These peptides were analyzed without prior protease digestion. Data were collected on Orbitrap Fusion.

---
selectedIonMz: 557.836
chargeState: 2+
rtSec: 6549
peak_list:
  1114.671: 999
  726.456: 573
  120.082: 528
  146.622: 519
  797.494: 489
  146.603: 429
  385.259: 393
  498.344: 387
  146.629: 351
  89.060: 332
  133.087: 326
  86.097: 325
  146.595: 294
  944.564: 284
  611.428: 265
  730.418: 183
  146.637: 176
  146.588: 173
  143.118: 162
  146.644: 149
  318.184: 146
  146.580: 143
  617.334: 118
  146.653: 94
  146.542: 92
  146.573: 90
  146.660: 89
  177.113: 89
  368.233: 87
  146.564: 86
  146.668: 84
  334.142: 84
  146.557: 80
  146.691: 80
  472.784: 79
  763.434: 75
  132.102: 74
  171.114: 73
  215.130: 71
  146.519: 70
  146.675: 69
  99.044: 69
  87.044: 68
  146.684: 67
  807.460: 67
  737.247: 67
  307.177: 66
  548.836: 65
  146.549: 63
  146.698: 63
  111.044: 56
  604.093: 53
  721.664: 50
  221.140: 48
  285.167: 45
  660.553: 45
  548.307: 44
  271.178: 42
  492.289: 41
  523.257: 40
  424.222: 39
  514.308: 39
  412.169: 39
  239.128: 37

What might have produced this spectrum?
GLFADLLPRL 0.99

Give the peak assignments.
* 132.102 = y1
* 385.259 = y3
* 498.344 = y4
* 611.428 = y5
* 726.456 = y6
* 797.494 = y7
* 944.564 = y8
* 472.784 = y8++
* 171.114 = b2
* 318.184 = b3
* 617.334 = b6
* 730.418 = b7
* 492.289 = b9++
* 271.178 = y2-NH3
* 368.233 = y3-NH3
* 143.118 = a2
* 548.836 = p-H2O++
* 1114.671 = p
* 334.142 = int. FAD
* 86.097 = imm L/I
* 120.082 = imm F

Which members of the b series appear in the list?
b2, b3, b6, b7 and b9.

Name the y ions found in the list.
y1, y3, y4, y5, y6, y7 and y8.

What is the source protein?
Maestro heat-like repeat-containing protein family member 6 (MROH6, A6NGR9), residues 360 to 369.

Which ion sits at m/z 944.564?
Peak at m/z 944.564, assigned y8: the last 8 residues (FADLLPRL), charge 1+.